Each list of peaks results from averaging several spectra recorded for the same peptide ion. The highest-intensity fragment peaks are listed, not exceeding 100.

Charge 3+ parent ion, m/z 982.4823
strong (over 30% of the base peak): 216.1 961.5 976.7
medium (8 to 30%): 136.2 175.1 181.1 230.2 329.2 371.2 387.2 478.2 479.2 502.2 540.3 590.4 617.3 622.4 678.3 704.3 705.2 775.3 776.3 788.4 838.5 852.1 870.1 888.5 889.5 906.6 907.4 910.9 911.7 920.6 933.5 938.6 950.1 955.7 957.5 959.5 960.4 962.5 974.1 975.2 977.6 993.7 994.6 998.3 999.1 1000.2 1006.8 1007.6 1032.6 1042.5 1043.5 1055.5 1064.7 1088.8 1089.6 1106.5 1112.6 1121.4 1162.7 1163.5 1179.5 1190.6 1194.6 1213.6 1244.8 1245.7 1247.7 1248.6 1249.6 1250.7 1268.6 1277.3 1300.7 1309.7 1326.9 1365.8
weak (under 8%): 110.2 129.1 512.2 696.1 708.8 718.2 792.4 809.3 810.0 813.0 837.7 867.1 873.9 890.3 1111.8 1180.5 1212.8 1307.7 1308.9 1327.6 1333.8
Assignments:
175.1: y1
387.2: y3
502.2: y4
617.3: y5
704.3: y6
775.3: y7
888.5: y8
959.5: y9
1106.5: y10
622.4: y11(2+)
813.0: y15(2+)
870.1: y17(2+)
938.6: y18(2+)
1064.7: y20(2+)
1194.6: y22(2+)
1365.8: y25(2+)
216.1: b2
329.2: b3
933.5: b8
852.1: b16(2+)
920.6: b17(2+)
1213.6: b23-H2O(2+)
1042.5: a9
1179.5: a10
1121.4: b21(2+) or y21(2+)
976.7: precursor-H2O(3+)
110.2: H immonium
776.3: y7 13C
889.5: y8 13C
960.4: y9 13C
Best hit: SQIQTFLDHHGGPGVQHM[+15.9949]ALASDDVLR
Estimated confidence: 99%
Alternative assignments: nothing close
Theoretical neutral mass: 2944.4250 Da | Cleavages seen: 18 of 26

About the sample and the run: Organism: Zea mays. Peptide fragmentation: HCD. MS2 resolution: low (0.5 m/z tolerance).